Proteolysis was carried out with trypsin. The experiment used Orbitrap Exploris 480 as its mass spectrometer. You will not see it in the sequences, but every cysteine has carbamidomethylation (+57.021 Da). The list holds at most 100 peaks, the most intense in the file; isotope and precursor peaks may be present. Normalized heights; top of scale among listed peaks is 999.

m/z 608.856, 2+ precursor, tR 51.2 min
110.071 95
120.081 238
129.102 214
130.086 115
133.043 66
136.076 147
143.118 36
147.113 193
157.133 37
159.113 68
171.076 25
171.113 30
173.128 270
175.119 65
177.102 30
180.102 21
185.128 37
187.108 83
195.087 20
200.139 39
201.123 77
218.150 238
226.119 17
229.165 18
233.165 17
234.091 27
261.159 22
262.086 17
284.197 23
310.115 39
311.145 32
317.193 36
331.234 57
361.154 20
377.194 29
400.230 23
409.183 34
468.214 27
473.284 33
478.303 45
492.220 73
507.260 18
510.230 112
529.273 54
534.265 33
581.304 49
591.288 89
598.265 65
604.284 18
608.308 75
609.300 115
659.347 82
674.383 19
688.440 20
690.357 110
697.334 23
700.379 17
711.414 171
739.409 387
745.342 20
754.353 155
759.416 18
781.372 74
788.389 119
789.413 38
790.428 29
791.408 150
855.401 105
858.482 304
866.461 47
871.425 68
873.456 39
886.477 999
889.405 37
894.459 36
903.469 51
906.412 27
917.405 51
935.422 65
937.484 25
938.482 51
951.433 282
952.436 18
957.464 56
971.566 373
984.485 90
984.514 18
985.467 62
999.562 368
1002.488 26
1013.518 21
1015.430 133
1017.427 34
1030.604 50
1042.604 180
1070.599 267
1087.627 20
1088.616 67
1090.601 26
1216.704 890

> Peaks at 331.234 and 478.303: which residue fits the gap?
The separation is 147.069, consistent with phenylalanine (F) at residue mass 147.068.

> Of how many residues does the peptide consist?
11 amino acid residues.

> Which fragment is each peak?
b(8) 886.477 | p 1216.704 | b(7) 739.409 | a(9) 971.566 | b(9) 999.562 | a(8) 858.482 | b(10) 1070.599 | y(2) 218.150 | F immonium 120.081 | y(1)-H2O 129.102 | y(1) 147.113 | a(10) 1042.604 | a(7) 711.414 | y(1)-NH3 130.086 | b(2) 187.108 | y(2)-NH3 201.123 | a(2) 159.113 | y(3) 331.234 | b(5) 529.273 | y(9) 1030.604 | y(4) 478.303 | y(2)-H2O 200.139 | b(4) 400.230 | y(6) 688.440 | b(3)-H2O 226.119

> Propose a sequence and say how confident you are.
SVGREPIFIAK (almost certain, 99%)

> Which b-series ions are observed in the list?
b2, b4, b5, b7, b8, b9 and b10.

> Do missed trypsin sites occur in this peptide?
No cut occurred after R4, so the count is 1.